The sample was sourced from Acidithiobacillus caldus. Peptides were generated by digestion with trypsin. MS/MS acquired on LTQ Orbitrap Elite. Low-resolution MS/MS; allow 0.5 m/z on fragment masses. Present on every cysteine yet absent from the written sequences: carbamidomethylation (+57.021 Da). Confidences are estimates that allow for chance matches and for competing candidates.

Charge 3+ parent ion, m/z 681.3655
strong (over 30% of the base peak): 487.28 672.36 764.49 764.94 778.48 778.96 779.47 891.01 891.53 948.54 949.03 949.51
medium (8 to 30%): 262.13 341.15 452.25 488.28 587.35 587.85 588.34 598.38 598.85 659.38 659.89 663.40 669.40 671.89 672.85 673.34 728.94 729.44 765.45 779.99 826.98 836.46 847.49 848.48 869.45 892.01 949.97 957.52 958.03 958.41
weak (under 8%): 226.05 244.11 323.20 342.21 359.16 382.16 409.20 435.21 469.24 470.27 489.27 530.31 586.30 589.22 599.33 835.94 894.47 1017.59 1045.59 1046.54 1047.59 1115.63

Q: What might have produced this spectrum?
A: YAREVVEAVRPWVPQDK (prob. 0.99)

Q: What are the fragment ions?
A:
* 262.13 = y2
* 435.21 = y7++
* 469.24 = y4-H2O
* 487.28 = y4
* 488.28 = y4 isotope
* 586.30 = y5
* 587.35 = b10++
* 598.38 = y10++
* 728.94 = b12++
* 778.48 = b13++
* 847.49 = b7
* 848.48 = b7 isotope
* 869.45 = y7
* 891.01 = b15++
* 948.54 = b16++
* 1017.59 = b9